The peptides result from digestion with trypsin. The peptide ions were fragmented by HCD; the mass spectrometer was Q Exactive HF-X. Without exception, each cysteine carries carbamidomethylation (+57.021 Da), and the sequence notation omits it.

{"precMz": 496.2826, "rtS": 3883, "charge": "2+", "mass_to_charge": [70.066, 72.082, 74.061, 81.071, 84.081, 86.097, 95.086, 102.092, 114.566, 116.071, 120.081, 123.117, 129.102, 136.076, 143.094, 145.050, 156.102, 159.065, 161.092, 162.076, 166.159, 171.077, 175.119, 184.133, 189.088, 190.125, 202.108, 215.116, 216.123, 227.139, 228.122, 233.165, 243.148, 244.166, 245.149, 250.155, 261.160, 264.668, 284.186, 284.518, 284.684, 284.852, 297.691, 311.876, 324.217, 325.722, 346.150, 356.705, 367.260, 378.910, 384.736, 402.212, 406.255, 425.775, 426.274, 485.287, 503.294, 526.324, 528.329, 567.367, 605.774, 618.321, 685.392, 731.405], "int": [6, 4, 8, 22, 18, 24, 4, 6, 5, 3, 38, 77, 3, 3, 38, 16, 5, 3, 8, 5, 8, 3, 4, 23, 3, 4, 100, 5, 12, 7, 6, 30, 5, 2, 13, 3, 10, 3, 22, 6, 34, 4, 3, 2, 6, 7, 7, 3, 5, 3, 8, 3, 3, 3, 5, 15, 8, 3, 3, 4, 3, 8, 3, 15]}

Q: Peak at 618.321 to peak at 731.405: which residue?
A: The separation is 113.084, consistent with leucine or isoleucine (L/I) at residue mass 113.084.

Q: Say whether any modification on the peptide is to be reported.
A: None to report.

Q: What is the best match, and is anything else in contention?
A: {"FLLDSLQR": 0.90}

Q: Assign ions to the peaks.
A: 175.119 (y1) | 503.294 (y4) | 618.321 (y5) | 731.405 (y6) | 261.160 (b2) | 485.287 (y4-H2O) | 243.148 (b2-H2O) | 233.165 (a2) | 86.097 (imm L/I) | 120.081 (imm F)